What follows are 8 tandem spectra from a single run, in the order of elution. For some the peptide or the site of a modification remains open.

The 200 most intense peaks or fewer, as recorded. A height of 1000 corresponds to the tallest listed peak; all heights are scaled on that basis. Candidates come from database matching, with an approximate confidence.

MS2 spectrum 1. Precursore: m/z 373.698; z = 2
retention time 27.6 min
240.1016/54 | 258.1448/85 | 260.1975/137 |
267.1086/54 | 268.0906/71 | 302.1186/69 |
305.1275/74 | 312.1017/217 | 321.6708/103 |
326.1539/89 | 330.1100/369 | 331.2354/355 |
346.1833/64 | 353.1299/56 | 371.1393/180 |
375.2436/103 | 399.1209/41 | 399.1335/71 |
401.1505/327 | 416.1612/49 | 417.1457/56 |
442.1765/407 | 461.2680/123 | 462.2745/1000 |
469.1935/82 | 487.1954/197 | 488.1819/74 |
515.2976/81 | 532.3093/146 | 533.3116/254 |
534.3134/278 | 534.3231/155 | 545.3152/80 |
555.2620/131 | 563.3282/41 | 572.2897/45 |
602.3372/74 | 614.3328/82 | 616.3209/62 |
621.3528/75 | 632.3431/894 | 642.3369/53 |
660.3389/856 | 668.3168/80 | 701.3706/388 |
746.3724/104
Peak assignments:
y2 +IK: 260.20
y3 +A: 331.24
y4 +M: 462.27
y5 +T: 563.33
y6 +S[-18.0106]: 632.34
b4: 416.16
b5 +A: 487.20
y5-H2O: 545.32
y6-H2O: 614.33
b3-H2O: 267.11
b3-NH3: 268.09
b4-NH3: 399.13
b5-H2O: 469.19
internal S[-18.0106]TM: 302.12
Best match: NS[-18.0106]TMAIK
Chance of being right: 60%
Lower-ranked matches: NST[-18.0106]MAIK (confidence 30%)
The peaks do not settle the modification site.

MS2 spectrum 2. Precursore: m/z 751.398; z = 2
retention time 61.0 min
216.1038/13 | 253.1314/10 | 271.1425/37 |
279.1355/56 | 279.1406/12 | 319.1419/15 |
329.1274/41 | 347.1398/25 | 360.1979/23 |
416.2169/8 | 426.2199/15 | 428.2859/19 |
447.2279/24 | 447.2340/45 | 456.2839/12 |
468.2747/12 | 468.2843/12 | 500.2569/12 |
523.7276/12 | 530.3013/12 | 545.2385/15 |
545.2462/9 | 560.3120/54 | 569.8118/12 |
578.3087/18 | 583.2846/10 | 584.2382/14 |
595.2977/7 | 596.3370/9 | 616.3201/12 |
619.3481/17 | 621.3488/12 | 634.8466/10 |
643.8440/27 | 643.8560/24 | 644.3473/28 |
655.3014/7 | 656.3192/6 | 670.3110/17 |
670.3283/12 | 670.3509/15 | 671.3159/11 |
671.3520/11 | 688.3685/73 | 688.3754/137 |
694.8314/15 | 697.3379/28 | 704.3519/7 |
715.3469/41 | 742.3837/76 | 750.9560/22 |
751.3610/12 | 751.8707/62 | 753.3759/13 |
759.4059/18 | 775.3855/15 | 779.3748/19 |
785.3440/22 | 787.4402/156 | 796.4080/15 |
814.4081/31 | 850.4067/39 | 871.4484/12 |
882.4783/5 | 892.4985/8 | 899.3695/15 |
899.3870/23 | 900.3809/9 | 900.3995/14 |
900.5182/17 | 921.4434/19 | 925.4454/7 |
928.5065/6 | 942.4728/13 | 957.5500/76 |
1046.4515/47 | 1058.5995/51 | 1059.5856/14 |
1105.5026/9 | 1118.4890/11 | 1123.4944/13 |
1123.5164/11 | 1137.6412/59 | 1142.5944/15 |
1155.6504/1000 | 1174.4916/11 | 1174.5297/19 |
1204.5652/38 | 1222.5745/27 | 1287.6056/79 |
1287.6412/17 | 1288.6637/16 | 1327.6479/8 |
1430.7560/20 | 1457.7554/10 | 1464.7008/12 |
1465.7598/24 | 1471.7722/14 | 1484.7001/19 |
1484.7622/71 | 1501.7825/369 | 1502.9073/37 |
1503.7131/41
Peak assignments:
y3 +NAR: 360.20
y4 +S: 447.23
y5 +I: 560.31
y6 +Q: 688.38
y7 +V: 787.44
y8 +L: 900.52
y9 +G: 957.55
y10 +T: 1058.60
y11 +P: 1155.65
y12++ +M: 643.84
y14 +GS: 1430.76
b4: 347.14
b6 +PT: 545.24
b8 +GL: 715.35
b9 +V: 814.41
b10 +Q: 942.47
b12 +IS: 1142.59
b14 +NA: 1327.65
y6-H2O: 670.35
y11-H2O: 1137.64
y11-NH3++: 569.81
y12-H2O++: 634.85
b4-H2O: 329.13
b7-H2O: 584.24
b8-H2O: 697.34
b9-H2O: 796.41
b10-NH3: 925.45
a4: 319.14
parent-H2O++: 742.38
parent: 1501.78
internal PTGLV: 468.28
internal PTGLVQ: 596.34
y12++ 13C: 644.35
y6-H2O 13C: 671.35
Best match: AGSMPTGLVQISNAR
Chance of being right: 75%

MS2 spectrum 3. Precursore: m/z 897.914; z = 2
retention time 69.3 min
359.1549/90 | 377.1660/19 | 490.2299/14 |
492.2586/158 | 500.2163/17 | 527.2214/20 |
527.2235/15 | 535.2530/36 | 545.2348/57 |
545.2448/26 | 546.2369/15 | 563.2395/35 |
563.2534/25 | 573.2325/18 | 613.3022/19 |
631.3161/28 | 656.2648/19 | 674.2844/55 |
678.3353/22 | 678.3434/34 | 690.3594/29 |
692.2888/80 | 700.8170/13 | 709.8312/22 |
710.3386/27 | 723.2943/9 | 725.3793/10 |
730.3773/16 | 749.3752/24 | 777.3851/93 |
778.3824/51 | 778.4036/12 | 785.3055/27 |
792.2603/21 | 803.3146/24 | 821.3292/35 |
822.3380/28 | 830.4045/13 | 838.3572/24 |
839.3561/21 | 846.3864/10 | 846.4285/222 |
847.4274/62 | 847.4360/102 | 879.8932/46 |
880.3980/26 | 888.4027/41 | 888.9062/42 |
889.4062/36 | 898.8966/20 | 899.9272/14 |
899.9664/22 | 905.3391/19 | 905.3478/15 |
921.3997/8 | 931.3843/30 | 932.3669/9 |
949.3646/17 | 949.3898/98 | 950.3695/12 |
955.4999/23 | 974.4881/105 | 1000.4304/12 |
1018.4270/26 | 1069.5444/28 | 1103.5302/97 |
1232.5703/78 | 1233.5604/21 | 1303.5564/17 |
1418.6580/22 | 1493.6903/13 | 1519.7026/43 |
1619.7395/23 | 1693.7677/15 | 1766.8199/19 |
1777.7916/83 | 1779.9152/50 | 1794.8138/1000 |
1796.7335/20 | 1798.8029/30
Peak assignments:
y4: 492.26
y5 +W: 678.34
y6 +A: 749.38
y7 +P: 846.43
y8 +Q: 974.49
y9 +E: 1103.53
y10 +E: 1232.57
y11 +W: 1418.66
y11++: 709.83
y12 +T: 1519.70
b4: 377.17
b5 +W: 563.24
b6 +E: 692.29
b7 +E: 821.33
b8 +Q: 949.39
b11 +PAW: 1303.56
y11-H2O++: 700.82
b4-H2O: 359.15
b5-H2O: 545.23
b7-H2O: 803.31
b8-H2O: 931.38
b8-NH3: 932.37
a5: 535.25
a8: 921.40
parent: 1794.81
internal WEEQ: 573.23
b5-H2O 13C: 546.24
y11++ 13C: 710.34
b7 13C: 822.34
y7 13C: 847.43
y7 13C: 847.44
Best match: SSTTWEEQPAWSVMR
Chance of being right: 99%

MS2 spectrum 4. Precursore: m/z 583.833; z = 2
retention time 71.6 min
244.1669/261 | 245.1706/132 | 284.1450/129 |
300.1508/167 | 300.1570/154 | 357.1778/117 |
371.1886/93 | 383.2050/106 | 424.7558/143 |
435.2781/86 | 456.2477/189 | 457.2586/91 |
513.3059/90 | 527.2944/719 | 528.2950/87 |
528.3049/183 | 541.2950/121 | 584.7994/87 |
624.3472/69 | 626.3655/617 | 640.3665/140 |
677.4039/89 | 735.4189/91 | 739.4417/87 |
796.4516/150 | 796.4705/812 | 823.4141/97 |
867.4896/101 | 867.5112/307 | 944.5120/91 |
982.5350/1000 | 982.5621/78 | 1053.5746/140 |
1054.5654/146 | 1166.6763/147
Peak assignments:
y2 +PK: 244.17
y4 +PW: 527.29
y5 +V: 626.37
y6 +L: 739.44
y7 +G: 796.47
y8 +A: 867.51
y9 +D: 982.54
y10 +A: 1053.57
b3 +LAD: 300.16
b4 +A: 371.19
b6 +GL: 541.30
b7 +V: 640.37
a6: 513.31
internal DAGL: 357.18
internal VPW: 383.21
y4 13C: 528.30
Best match: LADAGLVPWPK
Chance of being right: 99%

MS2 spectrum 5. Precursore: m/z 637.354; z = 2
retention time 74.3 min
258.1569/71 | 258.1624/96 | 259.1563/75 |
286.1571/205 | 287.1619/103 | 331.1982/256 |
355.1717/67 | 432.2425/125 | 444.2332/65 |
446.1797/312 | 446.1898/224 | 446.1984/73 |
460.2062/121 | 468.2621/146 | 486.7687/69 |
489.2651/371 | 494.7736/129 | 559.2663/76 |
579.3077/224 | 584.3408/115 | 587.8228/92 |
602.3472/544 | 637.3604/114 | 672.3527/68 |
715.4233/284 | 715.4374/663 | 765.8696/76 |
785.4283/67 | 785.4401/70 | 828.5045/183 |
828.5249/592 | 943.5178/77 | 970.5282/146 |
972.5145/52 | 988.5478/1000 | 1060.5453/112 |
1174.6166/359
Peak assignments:
y3 +PSK: 331.20
y4 +T: 432.24
y5 +G: 489.27
y6 +L: 602.35
y7 +I: 715.44
y8 +I: 828.52
y9 +C[+57.0215]: 988.55
y9++: 494.77
y10 +W: 1174.62
y10++: 587.82
b2 +VW: 286.16
b3 +C[+57.0215]: 446.19
b4 +I: 559.27
b5 +I: 672.35
b6 +L: 785.44
b8 +GT: 943.52
y6-H2O: 584.34
y9-H2O: 970.53
y10-NH3++: 579.31
a2: 258.16
Best match: VWC[+57.0215]IILGTPSK
Chance of being right: 99%

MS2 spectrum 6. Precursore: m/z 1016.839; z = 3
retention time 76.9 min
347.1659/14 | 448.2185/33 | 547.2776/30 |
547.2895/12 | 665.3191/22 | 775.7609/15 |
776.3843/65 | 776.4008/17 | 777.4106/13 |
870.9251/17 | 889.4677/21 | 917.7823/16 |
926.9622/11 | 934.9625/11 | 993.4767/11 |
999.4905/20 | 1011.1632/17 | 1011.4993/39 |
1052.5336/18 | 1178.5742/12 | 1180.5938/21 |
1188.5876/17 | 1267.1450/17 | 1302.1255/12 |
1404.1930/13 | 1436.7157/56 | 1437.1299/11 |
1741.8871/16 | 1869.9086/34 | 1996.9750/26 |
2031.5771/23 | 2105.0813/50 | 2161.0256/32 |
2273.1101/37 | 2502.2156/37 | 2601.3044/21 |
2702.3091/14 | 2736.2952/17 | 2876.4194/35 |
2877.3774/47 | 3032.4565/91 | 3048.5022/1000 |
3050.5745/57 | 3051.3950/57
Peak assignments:
y3 +GDR: 347.17
y4 +T: 448.22
y5 +V: 547.28
y7 +TQ: 776.38
y8 +I: 889.47
y9 +Y: 1052.53
y10 +Q: 1180.59
y12 +QQ: 1436.72
y26: 2876.42
b17++: 870.93
b18++ +Q: 934.96
b19 +Q: 1996.98
b21 +YI: 2273.11
b23 +TQ: 2502.22
b24 +V: 2601.30
b25 +T: 2702.31
b22-H2O++: 1178.57
parent-NH3+++: 1011.16
parent: 3048.50
parent-NH3+++ 13C: 1011.50
Best match: ATAN[+0.9840]GTFTYGKEISAVQQQYITQVTGDR
Chance of being right: 45%

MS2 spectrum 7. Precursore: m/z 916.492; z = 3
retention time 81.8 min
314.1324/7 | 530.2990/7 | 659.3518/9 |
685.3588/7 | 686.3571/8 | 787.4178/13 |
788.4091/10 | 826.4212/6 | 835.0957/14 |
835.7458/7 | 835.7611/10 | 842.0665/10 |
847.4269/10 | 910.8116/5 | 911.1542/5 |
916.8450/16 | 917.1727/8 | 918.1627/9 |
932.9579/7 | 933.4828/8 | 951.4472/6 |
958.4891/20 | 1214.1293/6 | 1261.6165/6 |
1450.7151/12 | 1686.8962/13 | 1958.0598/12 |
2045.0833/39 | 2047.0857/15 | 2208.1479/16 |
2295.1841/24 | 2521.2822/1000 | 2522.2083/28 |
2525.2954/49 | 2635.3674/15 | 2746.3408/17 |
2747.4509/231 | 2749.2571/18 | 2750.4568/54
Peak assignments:
y5: 530.30
y6 +E: 659.35
y9 +EGL: 958.49
y14++: 787.42
y15 +I: 1686.90
y18 +GTL: 1958.06
y19 +S: 2045.08
y20 +Y: 2208.15
y21 +S: 2295.18
y23 +PE: 2521.28
b8: 847.43
b6-H2O: 685.36
b22-H2O++: 1214.13
parent-NH3+++: 910.81
parent: 2747.45
internal PES: 314.13
parent-NH3+++ 13C: 911.15
Best match: LLPESYSGTLITSK[+57.0215]EIEGLELNAGR
Chance of being right: 35%

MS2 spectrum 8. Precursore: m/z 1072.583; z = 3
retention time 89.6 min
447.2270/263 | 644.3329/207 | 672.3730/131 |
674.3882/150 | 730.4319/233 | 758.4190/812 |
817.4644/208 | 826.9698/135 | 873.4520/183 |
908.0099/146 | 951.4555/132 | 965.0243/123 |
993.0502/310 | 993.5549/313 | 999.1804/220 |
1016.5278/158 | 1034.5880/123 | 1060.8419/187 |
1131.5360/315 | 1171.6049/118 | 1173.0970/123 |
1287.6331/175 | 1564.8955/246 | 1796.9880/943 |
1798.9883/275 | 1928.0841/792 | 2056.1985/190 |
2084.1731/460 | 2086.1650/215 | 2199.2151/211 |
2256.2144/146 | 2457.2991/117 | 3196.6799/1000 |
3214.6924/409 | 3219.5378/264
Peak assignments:
y4: 447.23
y7 +PTL: 758.42
y10 +GSN: 1016.53
y11 +D: 1131.54
y13 +GV: 1287.63
b16: 1564.90
b18++ +SY: 908.01
b19 +I: 1928.08
b20++ +G: 993.05
b21 +V: 2084.17
b22 +D: 2199.22
b23 +G: 2256.21
b25 +SN: 2457.30
y6-NH3: 644.33
b14-NH3++: 674.39
b15-H2O++: 730.43
b17-H2O++: 817.46
b18-H2O: 1796.99
parent: 3214.69
b20++ 13C: 993.55
Best match: ALAEVVLKDPAVASLSSYIGVDGSNPTLNTGR as its M+1 isotope
Chance of being right: 90%

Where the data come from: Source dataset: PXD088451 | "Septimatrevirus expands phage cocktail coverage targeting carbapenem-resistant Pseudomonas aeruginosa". The proteins had been digested by trypsin. Spectrometer: timsTOF HT.